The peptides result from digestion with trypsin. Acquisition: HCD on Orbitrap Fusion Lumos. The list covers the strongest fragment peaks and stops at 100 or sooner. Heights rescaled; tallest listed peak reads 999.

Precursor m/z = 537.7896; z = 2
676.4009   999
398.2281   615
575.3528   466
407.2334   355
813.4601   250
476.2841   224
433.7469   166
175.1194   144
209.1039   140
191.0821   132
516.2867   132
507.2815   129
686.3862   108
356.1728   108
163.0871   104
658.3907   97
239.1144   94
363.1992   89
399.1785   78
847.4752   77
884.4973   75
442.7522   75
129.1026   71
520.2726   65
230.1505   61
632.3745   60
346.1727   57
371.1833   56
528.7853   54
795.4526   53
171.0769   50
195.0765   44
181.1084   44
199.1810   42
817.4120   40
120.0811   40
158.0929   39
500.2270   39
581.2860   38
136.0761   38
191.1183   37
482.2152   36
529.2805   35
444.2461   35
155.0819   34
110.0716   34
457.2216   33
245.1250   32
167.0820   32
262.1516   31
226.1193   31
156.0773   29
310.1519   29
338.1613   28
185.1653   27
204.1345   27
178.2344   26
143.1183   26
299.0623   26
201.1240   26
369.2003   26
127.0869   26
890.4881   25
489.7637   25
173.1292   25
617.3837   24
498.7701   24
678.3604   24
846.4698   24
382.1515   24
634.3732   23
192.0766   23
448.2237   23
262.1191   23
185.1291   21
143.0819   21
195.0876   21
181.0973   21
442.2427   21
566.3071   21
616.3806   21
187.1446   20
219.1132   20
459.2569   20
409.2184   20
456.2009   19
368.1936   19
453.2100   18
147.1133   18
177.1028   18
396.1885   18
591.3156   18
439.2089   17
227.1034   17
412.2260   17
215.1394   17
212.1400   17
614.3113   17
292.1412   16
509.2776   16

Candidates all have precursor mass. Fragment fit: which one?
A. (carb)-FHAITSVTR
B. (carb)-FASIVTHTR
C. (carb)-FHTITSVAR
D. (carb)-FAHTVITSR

Choice D, (carb)-FAHTVITSR. Matched b and y ion counts: 6 for A, 7 for B, 4 for C and 14 for D.

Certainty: 90%
Marked peaks: {"y1": 175.1194, "y2": 262.1516, "y3": 363.1992, "y4": 476.2841, "y5": 575.3528, "y6": 676.4009, "y7": 813.4601, "y7++": 407.2334, "y8": 884.4973, "y8++": 442.7522, "b1": 191.0821, "b2": 262.1191, "b3": 399.1785, "b4": 500.2270, "y1-NH3": 158.0929, "y2-NH3": 245.1250, "y3-NH3": 346.1727, "y4-NH3": 459.2569, "y6-H2O": 658.3907, "y7-H2O": 795.4526, "y7-H2O++": 398.2281, "y8-H2O++": 433.7469, "b4-H2O": 482.2152, "b5-H2O": 581.2860, "a1": 163.0871, "a3": 371.1833, "prec-H2O++": 528.7853, "prec-NH3++": 529.2805, "internal-TV-CO": 173.1292, "internal-AH-CO": 181.1084, "internal-IT-CO": 187.1446, "internal-TV": 201.1240, "internal-AH": 209.1039, "internal-IT": 215.1394, "internal-HT": 239.1144, "internal-AHT-H2O": 292.1412, "internal-AHT": 310.1519, "internal-AHTV": 409.2184, "immonium H": 110.0716, "immonium F": 120.0811}